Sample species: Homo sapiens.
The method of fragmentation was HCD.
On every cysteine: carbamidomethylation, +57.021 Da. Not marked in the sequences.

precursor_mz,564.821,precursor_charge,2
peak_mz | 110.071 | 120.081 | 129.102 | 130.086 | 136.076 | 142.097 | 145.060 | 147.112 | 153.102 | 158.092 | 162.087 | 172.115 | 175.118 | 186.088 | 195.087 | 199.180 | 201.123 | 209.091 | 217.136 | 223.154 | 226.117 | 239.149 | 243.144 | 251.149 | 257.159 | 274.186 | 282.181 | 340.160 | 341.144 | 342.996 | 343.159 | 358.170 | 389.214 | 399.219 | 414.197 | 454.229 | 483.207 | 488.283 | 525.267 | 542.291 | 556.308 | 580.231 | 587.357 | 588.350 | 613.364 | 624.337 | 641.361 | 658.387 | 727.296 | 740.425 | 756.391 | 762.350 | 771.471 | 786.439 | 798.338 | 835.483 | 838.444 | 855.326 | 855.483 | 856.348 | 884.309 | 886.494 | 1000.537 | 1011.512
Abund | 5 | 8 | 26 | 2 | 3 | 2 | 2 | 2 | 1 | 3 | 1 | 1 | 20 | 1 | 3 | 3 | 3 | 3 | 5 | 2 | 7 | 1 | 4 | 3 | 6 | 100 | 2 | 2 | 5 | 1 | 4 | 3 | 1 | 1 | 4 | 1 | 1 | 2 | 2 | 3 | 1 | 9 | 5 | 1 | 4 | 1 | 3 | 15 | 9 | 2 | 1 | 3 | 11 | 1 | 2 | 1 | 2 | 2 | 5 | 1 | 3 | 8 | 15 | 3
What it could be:
* KNDLAVVDVR (very high, 99%)
Molecular formula: C48H85N15O16; Calculated mass: 1127.6299 Da; Share of listed intensity explained: 65%; Backbone bonds with an ion: 9 of 9; Organism: Homo sapiens
Assignments:
y1-NH3 158.09
y1 175.12
b2-NH3 226.12
b2 243.14
y2-NH3 257.16
y2 274.19
b3-H2O 340.16
b3-NH3 341.14
int. NDL 343.16
b3 358.17
y3 389.21
int. NDLA 414.20
b4-NH3 454.23
y4 488.28
b5-NH3 525.27
b5 542.29
precursor-NH3²⁺ 556.31
y5 587.36
a6 613.36
b6-NH3 624.34
b6 641.36
y6 658.39
b7 740.43
y7 771.47
y8 886.49
y9 1000.54